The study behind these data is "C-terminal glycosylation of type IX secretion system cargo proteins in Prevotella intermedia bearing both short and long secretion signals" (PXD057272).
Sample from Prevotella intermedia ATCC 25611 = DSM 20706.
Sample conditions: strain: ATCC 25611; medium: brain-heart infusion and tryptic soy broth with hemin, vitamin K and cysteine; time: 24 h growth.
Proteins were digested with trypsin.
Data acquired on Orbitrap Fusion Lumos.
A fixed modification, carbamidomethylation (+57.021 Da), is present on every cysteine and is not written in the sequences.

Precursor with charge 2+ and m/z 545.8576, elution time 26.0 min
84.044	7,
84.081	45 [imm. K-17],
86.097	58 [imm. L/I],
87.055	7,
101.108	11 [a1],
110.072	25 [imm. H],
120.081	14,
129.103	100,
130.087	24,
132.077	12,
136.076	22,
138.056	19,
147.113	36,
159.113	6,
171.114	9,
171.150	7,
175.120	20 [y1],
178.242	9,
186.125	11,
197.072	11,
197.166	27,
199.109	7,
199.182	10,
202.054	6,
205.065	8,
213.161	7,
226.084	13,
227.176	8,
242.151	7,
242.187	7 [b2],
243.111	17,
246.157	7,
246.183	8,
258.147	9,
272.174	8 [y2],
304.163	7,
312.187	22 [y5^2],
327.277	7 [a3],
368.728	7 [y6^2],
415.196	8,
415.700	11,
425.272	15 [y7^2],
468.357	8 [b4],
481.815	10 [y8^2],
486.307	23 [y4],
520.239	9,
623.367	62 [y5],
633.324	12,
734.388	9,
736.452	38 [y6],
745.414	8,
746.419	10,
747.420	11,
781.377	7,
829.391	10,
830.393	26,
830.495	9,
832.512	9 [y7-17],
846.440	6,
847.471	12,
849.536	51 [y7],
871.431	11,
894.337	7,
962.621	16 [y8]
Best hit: KILIHTLPR
Estimated probability: 0.99
Modifications: none; Precursor error: -1.5 ppm; Matched intensity: 42%; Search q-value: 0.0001; Precursor neutral mass: 1089.701 Da